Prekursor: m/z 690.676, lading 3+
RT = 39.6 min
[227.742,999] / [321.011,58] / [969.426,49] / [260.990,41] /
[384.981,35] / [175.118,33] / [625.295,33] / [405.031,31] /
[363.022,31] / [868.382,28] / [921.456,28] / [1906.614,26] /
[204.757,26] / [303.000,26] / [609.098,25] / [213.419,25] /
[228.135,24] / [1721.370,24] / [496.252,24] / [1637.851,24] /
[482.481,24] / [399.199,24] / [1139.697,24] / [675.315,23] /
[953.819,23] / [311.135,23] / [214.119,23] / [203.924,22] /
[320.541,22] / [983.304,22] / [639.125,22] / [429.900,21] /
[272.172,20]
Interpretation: GAQAAIVVYDITNEESFSR
Confidence: 90%
Matched intensity: 11%
Bonds covered: 6 of 18
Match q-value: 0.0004
Observed mass: 2069.006 Da
Matched peaks: 969.43 [y8], 175.12 [y1], 625.30 [y5], 868.38 [y7], 496.25 [y4], 399.20 [b5], 311.14 [b4-NH3]

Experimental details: The proteins were cleaved with trypsin. Fragmentation = HCD.